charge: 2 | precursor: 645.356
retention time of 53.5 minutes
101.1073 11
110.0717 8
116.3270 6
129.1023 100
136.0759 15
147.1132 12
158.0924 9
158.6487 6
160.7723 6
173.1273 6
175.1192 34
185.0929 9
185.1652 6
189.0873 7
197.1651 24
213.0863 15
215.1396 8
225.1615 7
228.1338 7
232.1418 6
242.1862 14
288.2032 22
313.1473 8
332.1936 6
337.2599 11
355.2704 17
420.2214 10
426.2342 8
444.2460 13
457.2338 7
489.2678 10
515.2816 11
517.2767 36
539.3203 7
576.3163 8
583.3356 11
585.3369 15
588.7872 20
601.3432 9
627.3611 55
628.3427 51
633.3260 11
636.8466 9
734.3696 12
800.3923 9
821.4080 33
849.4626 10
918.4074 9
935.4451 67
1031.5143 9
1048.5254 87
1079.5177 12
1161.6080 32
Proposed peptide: KLINSTSEEIR
Confidence: 0.99
PTMs: none; Bond coverage: 8 of 10
Assignments:
175.12 → y(1)
288.20 → y(2)
633.33 → y(5)
734.37 → y(6)
821.41 → y(7)
935.45 → y(8)
1048.53 → y(9)
1161.61 → y(10)
242.19 → b(2)
355.27 → b(3)
158.09 → y(1)-NH3
225.16 → b(2)-NH3
337.26 → b(3)-H2O
539.32 → b(5)-NH3
101.11 → a(1)
636.85 → parent-NH3(2+)
189.09 → int. ST
228.13 → int. IN

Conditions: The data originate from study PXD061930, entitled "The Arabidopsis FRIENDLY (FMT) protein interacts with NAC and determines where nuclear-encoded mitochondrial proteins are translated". The biological source of the sample is Arabidopsis thaliana. Conditions of this sample: material: seedlings; time: 8 days growth, 6 h biotin labelling; medium: liquid medium; extract: streptavidin-purified biotinylated proteins, on-bead trypsin digest. Cleavage enzyme: trypsin. Spectra were acquired on Q Exactive Plus.